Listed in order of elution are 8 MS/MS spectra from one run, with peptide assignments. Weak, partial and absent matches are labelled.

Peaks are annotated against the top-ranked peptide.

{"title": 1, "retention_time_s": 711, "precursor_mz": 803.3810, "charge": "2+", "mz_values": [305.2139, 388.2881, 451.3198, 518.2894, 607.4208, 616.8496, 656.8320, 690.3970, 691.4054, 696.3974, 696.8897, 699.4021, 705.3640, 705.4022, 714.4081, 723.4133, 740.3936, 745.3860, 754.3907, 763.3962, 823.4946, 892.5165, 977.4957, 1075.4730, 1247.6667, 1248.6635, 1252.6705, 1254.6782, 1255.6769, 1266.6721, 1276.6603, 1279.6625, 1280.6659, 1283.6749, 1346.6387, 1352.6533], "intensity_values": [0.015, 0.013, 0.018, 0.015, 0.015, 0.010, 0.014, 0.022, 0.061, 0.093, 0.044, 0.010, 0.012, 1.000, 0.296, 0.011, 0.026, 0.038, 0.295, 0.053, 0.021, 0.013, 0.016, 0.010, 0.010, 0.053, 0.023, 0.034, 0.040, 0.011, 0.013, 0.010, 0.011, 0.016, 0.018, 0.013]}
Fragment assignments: 451.3198 = y1 | 607.4208 = y2 | 823.4946 = y4 | 892.5165 = y5-H3PO4 | 518.2894 = b3-H3PO4 | 754.3907 = p-H3PO4^2 | 305.2139 = tag ion
Sequences that fit:
1. (tmtpro)-S(ph)GSS(ph)SERK(tmtpro) (toss-up, 60%)
2. (tmtpro)-SGS(ph)S(ph)SERK(tmtpro) (long shot, 30%)
Protein match: Serine/arginine repetitive matrix protein 2 (SRRM2, Q9UQ35) | Residues: 724-731

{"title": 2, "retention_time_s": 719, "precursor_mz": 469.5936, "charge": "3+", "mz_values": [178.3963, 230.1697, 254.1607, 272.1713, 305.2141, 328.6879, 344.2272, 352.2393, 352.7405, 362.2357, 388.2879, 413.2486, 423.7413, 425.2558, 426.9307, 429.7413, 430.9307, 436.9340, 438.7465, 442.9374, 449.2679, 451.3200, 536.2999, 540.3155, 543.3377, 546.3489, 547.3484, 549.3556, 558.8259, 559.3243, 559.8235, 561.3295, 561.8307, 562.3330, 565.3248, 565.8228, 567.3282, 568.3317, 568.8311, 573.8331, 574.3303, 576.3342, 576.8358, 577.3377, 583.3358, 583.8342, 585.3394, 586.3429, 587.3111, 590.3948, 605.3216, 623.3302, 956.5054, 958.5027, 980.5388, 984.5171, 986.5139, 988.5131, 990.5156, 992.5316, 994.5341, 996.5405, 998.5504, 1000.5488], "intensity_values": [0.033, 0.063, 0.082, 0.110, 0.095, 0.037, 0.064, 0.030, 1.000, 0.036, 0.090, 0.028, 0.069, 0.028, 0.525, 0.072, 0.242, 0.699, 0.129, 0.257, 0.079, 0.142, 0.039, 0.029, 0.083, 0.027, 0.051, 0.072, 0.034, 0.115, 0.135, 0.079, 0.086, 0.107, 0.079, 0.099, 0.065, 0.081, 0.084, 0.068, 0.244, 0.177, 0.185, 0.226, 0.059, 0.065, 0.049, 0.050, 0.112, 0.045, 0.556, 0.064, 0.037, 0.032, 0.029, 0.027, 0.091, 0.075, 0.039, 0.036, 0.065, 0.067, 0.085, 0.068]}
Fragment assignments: 451.3200 = y1 | 352.7405 = y3^2 | 958.5027 = y5 | 362.2357 = b1 | 449.2679 = b2 | 536.2999 = b3 | 590.3948 = y2-NH3 | 344.2272 = y3-NH3^2 | 605.3216 = b4-H3PO4 | 429.7413 = b6-H3PO4^2 | 436.9340 = p-H3PO4^3 | 305.2141 = tag ion
Sequences that fit:
1. (tmtpro)-GSSS(ph)PRK(tmtpro) (very likely, 95%)
Share of listed intensity explained: 37% | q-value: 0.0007

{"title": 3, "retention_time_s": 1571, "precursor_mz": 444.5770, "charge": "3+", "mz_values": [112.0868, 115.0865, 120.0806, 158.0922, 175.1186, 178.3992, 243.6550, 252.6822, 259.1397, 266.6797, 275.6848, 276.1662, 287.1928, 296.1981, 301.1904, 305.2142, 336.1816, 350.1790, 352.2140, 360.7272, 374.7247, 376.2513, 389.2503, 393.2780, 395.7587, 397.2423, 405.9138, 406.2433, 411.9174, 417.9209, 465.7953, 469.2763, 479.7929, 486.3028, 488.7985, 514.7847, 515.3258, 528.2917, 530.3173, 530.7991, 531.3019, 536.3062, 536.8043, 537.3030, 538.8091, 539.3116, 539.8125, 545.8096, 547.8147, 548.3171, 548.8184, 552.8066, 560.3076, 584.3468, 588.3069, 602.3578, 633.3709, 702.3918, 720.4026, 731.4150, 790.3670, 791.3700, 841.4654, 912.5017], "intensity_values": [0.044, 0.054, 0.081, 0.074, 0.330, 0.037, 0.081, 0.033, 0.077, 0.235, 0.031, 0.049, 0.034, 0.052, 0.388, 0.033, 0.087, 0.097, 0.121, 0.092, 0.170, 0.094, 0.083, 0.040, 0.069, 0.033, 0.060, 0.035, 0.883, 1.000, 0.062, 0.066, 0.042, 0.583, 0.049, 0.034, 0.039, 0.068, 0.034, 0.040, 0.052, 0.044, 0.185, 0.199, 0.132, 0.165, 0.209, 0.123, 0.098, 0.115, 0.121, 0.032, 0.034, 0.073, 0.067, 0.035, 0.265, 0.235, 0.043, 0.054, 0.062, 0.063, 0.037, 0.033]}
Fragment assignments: 175.1186 = y1 | 276.1662 = y2 | 389.2503 = y3 | 486.3028 = y4 | 243.6550 = y4^2 | 633.3709 = y5 | 376.2513 = b1 | 266.6797 = b2^2 | 350.1790 = b3^2 | 158.0922 = y1-NH3 | 259.1397 = y2-NH3 | 469.2763 = y4-NH3 | 702.3918 = y6-H3PO4 | 515.3258 = b2-NH3 | 301.1904 = b3-H3PO4^2 | 374.7247 = b4-H3PO4^2 | 479.7929 = b6-H3PO4^2 | 530.3173 = b7-H3PO4^2 | 411.9174 = p-H3PO4^3 | 112.0868 = Imm-R-NH3 | 120.0806 = Imm-F | 305.2142 = tag ion
Sequences that fit:
1. (tmtpro)-ARS(ph)FPLTR (near certain, 99%)
Share of listed intensity explained: 50% | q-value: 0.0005 | Protein match: Pro-interleukin-16 (IL16, Q14005) | Residues: 964-971

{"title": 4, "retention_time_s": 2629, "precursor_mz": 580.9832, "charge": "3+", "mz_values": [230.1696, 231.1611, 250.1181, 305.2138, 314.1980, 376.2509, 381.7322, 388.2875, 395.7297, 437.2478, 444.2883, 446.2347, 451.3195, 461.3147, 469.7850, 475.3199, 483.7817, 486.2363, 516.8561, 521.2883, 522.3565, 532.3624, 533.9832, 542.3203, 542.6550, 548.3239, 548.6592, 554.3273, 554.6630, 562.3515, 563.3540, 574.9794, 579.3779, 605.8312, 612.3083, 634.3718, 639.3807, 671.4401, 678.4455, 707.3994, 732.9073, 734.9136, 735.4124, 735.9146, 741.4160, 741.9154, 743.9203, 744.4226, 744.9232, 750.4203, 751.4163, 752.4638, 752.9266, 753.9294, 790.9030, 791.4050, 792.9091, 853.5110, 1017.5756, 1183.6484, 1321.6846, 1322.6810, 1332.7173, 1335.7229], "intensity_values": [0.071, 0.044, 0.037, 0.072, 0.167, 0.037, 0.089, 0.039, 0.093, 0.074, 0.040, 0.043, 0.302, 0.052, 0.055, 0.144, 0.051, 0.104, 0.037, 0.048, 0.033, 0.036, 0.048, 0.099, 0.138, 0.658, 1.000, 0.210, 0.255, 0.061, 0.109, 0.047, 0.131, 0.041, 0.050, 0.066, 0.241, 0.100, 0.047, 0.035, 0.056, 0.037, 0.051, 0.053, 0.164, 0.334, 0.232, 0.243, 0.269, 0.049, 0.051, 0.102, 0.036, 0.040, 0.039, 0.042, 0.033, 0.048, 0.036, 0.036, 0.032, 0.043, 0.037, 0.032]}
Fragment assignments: 451.3195 = y1 | 639.3807 = y3 | 752.4638 = y4 | 853.5110 = y5 | 461.3147 = b1 | 231.1611 = b1^2 | 314.1980 = b3-H3PO4^2 | 395.7297 = b4-H3PO4^2 | 486.2363 = b5-H2O^2 | 548.3239 = p-H3PO4^3 | 574.9794 = p-H2O^3 | 305.2138 = tag ion | 548.6592 = p-H3PO4^3 iso1
Sequences that fit:
1. (tmtpro)-RPS(ph)YTLGMK(tmtpro) (near certain, 98%)
Share of listed intensity explained: 41% | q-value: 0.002 | Protein match: Signal-induced proliferation-associated 1-like protein 1 (SIPA1L1, O43166) | Residues: 1630-1638

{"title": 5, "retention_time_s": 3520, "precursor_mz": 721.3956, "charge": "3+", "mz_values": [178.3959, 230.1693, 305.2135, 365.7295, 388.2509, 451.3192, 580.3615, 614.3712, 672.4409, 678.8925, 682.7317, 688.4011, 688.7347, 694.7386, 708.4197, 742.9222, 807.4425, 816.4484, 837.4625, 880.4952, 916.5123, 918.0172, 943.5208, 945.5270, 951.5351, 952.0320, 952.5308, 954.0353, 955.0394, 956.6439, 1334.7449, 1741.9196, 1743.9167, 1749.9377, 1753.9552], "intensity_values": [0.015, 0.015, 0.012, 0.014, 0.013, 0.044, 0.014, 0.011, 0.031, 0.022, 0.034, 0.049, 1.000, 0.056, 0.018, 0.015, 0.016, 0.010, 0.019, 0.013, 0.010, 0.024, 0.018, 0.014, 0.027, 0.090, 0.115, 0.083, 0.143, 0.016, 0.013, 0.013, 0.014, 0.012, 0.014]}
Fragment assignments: 451.3192 = y1 | 580.3615 = y2 | 708.4197 = y3 | 837.4625 = y4 | 1334.7449 = y9 | 365.7295 = b4-H3PO4^2 | 614.3712 = b9-H3PO4^2 | 678.8925 = b10-H3PO4^2 | 742.9222 = b11-H3PO4^2 | 807.4425 = b12-H3PO4^2 | 688.7347 = p-H3PO4^3 | 305.2135 = tag ion
Sequences that fit:
1. (tmtpro)-S(ph)LSRPSSLIEQEK(tmtpro) (toss-up, 60%)
2. (tmtpro)-SLS(ph)RPSSLIEQEK(tmtpro) (long shot, 30%)
Protein match: A-kinase anchor protein 13 (AKAP13, Q12802) | Residues: 2561-2573

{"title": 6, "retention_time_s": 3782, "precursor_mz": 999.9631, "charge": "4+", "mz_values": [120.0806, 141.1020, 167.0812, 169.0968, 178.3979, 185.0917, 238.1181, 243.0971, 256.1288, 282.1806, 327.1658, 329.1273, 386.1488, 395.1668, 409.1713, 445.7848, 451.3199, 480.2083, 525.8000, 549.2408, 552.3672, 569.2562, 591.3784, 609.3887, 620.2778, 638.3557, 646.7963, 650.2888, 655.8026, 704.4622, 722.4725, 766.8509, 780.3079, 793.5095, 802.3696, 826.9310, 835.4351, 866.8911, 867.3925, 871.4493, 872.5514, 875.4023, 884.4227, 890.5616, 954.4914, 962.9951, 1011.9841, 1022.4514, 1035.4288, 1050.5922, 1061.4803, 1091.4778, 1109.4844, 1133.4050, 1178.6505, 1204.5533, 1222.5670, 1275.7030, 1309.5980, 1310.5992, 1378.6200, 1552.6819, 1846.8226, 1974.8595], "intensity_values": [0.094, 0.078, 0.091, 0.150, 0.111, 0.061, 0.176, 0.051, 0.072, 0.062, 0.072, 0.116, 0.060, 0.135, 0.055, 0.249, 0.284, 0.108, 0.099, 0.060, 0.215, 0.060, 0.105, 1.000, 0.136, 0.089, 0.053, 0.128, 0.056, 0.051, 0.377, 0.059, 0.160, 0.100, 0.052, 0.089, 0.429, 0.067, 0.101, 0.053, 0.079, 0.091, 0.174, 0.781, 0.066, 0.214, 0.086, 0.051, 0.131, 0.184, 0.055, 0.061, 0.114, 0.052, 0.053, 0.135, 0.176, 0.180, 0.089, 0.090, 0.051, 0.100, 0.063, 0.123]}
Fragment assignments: 451.3199 = y1 | 552.3672 = y2 | 609.3887 = y3 | 722.4725 = y4 | 793.5095 = y5 | 890.5616 = y6 | 445.7848 = y6^2 | 1050.5922 = y7 | 525.8000 = y7^2 | 1178.6505 = y9 | 1275.7030 = y10 | 638.3557 = y10^2 | 884.4227 = y16^2 | 1011.9841 = y19^2 | 243.0971 = b2 | 569.2562 = b6 | 1022.4514 = b10 | 1109.4844 = b11 | 1222.5670 = b12 | 1309.5980 = b13 | 1974.8595 = b20 | 591.3784 = y3-H2O | 704.4622 = y4-H2O | 872.5514 = y6-H2O | 835.4351 = y16-H3PO4^2 | 962.9951 = y19-H3PO4^2 | 409.1713 = b4-H2O | 480.2083 = b5-H2O | 1091.4778 = b11-H2O | 1204.5533 = b12-H2O | 646.7963 = b13-NH3^2 | 1378.6200 = b14-H2O | 1552.6819 = b16-H2O | 141.1020 = int. AP-CO | 167.0812 = int. PS-H2O | 169.0968 = int. AP | 185.0917 = int. PS | 238.1181 = int. PSA-H2O | 256.1288 = int. PSA | 282.1806 = int. PAL | 327.1658 = int. PSAA | 329.1273 = int. AC(cam)P | 386.1488 = int. PGAC(cam) | 120.0806 = Imm-F | 1310.5992 = b13 iso1
Sequences that fit:
1. (ac)-AEPSAATQSHSISSSSFGAEPSAPGGGGS(ph)PGAC(cam)PALGTK(tmtpro) (very likely, 90%)
Share of listed intensity explained: 81% | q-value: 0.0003 | Protein match: Reticulon-3 (RTN3, O95197) | Residues: 2-40

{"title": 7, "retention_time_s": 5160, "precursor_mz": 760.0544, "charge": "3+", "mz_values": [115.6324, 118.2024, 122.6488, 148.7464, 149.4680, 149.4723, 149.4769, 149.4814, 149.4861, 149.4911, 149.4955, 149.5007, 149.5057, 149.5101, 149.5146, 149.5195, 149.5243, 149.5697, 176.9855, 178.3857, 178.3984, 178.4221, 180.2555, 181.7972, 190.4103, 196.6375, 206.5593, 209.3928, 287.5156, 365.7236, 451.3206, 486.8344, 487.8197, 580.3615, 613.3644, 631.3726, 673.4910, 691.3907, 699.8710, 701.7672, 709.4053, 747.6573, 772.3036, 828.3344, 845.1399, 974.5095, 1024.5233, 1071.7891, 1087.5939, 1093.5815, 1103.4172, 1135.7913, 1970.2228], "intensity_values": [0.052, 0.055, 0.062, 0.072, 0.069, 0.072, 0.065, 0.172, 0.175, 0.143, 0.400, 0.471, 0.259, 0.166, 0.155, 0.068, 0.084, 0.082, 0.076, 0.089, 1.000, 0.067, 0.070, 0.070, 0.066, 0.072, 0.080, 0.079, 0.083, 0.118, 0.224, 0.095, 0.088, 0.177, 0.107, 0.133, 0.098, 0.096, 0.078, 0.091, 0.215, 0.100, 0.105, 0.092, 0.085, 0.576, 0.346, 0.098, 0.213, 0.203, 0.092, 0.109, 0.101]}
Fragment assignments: 451.3206 = y1 | 580.3615 = y2 | 709.4053 = y3 | 631.3726 = b4 | 974.5095 = b7 | 1087.5939 = b8 | 691.3907 = y3-H2O | 1093.5815 = y7-H3PO4 | 613.3644 = b4-H2O
Sequences that fit:
1. (tmtpro)-GPATVEDLPS(ph)AFEEK(tmtpro) (very likely, 90%)
Share of listed intensity explained: 24% | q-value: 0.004 | Protein match: PDZ domain-containing protein GIPC1 (GIPC1, O14908) | Residues: 249-263

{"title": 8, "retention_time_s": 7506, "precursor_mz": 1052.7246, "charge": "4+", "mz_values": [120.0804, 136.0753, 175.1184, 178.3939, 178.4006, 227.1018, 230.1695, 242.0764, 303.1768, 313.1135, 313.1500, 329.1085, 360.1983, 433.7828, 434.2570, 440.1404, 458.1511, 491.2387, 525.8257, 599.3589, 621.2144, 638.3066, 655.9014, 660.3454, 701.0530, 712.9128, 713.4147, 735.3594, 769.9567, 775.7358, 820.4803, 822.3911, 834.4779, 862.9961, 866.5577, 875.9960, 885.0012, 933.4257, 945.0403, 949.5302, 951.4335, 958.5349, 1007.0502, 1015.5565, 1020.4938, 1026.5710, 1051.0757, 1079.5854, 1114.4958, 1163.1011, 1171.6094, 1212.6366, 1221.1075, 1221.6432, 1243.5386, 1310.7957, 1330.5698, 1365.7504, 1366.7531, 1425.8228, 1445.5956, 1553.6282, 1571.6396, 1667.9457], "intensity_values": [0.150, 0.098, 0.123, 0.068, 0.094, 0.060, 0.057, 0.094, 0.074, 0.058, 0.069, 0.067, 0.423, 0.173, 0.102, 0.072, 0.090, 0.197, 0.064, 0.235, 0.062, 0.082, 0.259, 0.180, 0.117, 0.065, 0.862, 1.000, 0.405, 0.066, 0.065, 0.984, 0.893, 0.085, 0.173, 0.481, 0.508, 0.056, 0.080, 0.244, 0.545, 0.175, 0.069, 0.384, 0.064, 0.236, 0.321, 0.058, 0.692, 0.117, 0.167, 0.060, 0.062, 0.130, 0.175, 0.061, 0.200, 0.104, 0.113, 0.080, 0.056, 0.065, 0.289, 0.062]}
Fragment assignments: 175.1184 = y1 | 303.1768 = y3 | 360.1983 = y4 | 491.2387 = y5 | 638.3066 = y6 | 735.3594 = y7 | 822.3911 = y8 | 951.4335 = y9 | 1114.4958 = y10 | 1243.5386 = y11 | 1330.5698 = y12 | 1445.5956 = y13 | 434.2570 = b1 | 866.5577 = b2 | 433.7828 = b2^2 | 525.8257 = b4^2 | 599.3589 = b5^2 | 1310.7957 = b6 | 655.9014 = b6^2 | 1425.8228 = b7 | 713.4147 = b7^2 | 769.9567 = b8^2 | 1667.9457 = b9 | 834.4779 = b9^2 | 885.0012 = b10^2 | 958.5349 = b11^2 | 1015.5565 = b12^2 | 1051.0757 = b13^2 | 1079.5854 = b14^2 | 933.4257 = y9-H2O | 1571.6396 = y15-H3PO4 | 875.9960 = b10-H2O^2 | 949.5302 = b11-H2O^2 | 1007.0502 = b12-NH3^2 | 1171.6094 = b16-H3PO4^2 | 120.0804 = Imm-F | 136.0753 = Imm-Y
Sequences that fit:
1. (tmtpro)-EK(tmtpro)PSFIDLETFNAGS(ph)DVGS(ph)DSEYESPFMGGAR (near certain, 98%)
Share of listed intensity explained: 82% | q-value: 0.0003 | Protein match: Zinc transporter ZIP3 (SLC39A3, Q9BRY0) | Residues: 111-142

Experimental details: Sample from Homo sapiens. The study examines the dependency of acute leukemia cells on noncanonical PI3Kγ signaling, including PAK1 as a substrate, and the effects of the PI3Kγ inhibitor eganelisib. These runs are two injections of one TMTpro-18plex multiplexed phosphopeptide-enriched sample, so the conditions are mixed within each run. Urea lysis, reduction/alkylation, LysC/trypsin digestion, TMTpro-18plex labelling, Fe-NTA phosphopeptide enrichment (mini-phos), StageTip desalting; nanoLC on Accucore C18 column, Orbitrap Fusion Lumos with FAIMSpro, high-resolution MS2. Sample conditions: extract: phosphopeptide enrichment (Fe-NTA). Peptides were produced with trypsin as the protease. These are HCD spectra acquired on Orbitrap Fusion Lumos.